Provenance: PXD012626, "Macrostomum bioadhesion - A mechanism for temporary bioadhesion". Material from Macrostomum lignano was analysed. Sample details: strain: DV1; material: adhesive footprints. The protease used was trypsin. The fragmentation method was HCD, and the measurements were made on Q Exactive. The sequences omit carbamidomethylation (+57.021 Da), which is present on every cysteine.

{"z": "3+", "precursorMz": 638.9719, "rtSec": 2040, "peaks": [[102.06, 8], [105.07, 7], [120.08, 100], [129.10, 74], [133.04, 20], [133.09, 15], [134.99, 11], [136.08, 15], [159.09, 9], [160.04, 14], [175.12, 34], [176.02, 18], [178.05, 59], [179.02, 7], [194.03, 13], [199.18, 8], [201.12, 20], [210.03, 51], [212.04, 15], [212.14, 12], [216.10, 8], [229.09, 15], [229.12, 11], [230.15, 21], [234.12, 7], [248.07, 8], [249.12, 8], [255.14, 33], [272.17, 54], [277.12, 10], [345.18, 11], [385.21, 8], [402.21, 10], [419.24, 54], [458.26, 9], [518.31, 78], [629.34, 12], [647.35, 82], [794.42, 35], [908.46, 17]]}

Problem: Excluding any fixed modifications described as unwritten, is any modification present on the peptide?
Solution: Negative.

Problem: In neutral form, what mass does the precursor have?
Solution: Take the m/z, subtract 1.00728, multiply what remains by 3, and you get 1913.894 Da.

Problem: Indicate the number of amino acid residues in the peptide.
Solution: 16 residues.

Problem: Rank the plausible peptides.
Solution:
* TKDLSSCTNNFEVFPR, 0.99

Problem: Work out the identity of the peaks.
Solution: 120.08 imm F; 647.35 y5; 518.31 y4; 272.17 y2; 419.24 y3; 794.42 y6; 175.12 y1; 255.14 y2-NH3; 230.15 b2; 133.04 imm C(cam); 201.12 internal-LS; 908.46 y7; 229.09 internal-NN; 212.14 b2-H2O; 629.34 y5-H2O; 229.12 internal-DL; 345.18 b3; 402.21 y3-NH3; 277.12 internal-FE; 458.26 b4; 216.10 internal-TN; 102.06 imm E; 249.12 internal-FE-CO; 248.07 internal-SC

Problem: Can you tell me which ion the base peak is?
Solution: Peak at m/z 120.08, assigned imm F: the immonium ion of phenylalanine.